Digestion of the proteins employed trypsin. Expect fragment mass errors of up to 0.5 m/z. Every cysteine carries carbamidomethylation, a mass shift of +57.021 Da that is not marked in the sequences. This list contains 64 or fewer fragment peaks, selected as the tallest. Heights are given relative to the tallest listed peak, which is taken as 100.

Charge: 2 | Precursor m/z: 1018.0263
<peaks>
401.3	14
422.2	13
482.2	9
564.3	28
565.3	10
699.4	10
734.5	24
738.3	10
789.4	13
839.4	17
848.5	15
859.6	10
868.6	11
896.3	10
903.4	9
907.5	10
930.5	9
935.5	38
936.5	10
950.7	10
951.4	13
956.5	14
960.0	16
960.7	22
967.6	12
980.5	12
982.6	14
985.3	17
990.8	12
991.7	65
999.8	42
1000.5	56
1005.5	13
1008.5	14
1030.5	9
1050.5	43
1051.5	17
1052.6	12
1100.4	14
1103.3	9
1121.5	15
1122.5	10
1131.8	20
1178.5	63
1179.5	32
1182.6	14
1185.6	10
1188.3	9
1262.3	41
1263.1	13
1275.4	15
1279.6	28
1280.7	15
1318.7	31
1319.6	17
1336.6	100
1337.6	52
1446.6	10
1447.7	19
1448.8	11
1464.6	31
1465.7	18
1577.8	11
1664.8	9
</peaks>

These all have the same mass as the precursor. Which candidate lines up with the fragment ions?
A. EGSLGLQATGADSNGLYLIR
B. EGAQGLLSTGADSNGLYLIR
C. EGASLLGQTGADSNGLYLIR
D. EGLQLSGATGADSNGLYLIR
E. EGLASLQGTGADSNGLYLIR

E
Series b and y, matched ions: 11 for A, 11 for B, 14 for C, 12 for D and 18 for E.

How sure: high, 99%
Fragment ions: y3 = 401.3; y4 = 564.3; y6 = 734.5; y7 = 848.5; y8 = 935.5; y9 = 1050.5; y10 = 1121.5; y11 = 1178.5; y12 = 1279.6; y13 = 1336.6; y14 = 1464.6; y15 = 1577.8; y15^2 = 789.4; y16 = 1664.8; y17^2 = 868.6; b7 = 699.4; b12 = 1100.4; y14-18 = 1446.6; y14-17 = 1447.7; b8-18 = 738.3; b9-18 = 839.4; b10-18 = 896.3; y4+i = 565.3; y8+i = 936.5; y9+i = 1051.5; y10+i = 1122.5; y11+i = 1179.5; y12+i = 1280.7; y13+i = 1337.6; y14-17+i = 1448.8; y14+i = 1465.7